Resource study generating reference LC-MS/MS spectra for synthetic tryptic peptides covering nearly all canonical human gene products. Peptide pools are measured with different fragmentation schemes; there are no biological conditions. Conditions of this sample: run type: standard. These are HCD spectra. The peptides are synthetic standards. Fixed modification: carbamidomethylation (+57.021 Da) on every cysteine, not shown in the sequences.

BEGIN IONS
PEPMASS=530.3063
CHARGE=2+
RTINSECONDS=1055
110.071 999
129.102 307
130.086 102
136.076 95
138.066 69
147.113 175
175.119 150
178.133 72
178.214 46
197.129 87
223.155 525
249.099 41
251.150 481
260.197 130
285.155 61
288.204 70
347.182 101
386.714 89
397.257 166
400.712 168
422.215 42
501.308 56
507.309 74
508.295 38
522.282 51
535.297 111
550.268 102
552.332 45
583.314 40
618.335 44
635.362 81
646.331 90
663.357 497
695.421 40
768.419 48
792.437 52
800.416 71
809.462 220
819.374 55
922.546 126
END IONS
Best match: HLNGLQHLK (confidence 99%)
Molecular formula: C47H78N16O12
Calculated monoisotopic mass: 1058.5985 Da
Intensity explained: 78%
Cleavages seen: 8 of 8
Neutral mass: 1058.598 Da
Order not fixed by the main ion series: none
Peak annotations: 110.071 (imm. H), 129.102 (y1-H2O), 130.086 (y1-NH3), 147.113 (y1), 223.155 (a2), 251.150 (b2), 260.197 (y2), 285.155 (LNG internal), 347.182 (b3-H2O), 397.257 (y3), 400.712 (b7^2+), 422.215 (b4), 535.297 (b5), 635.362 (a6), 646.331 (b6-NH3), 663.357 (b6), 695.421 (y6), 792.437 (y7-NH3), 800.416 (b7), 809.462 (y7), 922.546 (y8)